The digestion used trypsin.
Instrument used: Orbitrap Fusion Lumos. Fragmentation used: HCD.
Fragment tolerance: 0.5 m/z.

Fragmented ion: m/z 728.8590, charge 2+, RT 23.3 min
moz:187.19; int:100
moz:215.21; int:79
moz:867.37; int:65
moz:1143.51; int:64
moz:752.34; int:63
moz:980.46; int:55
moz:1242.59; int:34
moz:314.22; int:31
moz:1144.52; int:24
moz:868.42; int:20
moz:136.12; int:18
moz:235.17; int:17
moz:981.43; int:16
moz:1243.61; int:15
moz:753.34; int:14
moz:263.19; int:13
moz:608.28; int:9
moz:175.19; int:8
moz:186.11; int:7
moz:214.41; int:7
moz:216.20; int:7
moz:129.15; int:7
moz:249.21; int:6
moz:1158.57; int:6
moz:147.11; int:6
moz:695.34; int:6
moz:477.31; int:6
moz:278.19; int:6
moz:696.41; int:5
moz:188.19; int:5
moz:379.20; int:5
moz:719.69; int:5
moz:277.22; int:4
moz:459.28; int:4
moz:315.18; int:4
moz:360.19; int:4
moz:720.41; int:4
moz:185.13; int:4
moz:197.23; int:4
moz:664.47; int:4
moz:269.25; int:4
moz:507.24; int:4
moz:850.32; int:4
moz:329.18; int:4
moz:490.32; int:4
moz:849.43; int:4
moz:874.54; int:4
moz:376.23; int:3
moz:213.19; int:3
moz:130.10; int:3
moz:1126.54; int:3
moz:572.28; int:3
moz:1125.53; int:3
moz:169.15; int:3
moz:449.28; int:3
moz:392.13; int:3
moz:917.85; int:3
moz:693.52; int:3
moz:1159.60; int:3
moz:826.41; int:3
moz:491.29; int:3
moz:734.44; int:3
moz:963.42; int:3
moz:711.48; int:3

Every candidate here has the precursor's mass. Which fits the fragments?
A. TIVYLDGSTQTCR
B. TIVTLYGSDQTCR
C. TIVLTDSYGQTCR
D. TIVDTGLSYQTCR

A
b and y ions with a match: 18 for A, 9 for B, 9 for C and 9 for D.

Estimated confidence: confident
What each peak is: Y immonium at 136.12, y1 at 175.19, a2 at 187.19, b2-H2O at 197.23, b2 at 215.21, y2 at 278.19, b3 at 314.22, y3 at 379.20, a4 at 449.28, b4-H2O at 459.28, b4 at 477.31, y4-NH3 at 490.32, y4 at 507.24, y5 at 608.28, y6 at 695.34, y7 at 752.34, y7 isotope at 753.34, y8-NH3 at 850.32, y8 at 867.37, y8 isotope at 868.42, y9-NH3 at 963.42, y9 at 980.46, y9 isotope at 981.43, y10-H2O at 1125.53, y10-NH3 at 1126.54, y10 at 1143.51, y10 isotope at 1144.52, y11 at 1242.59, y11 isotope at 1243.61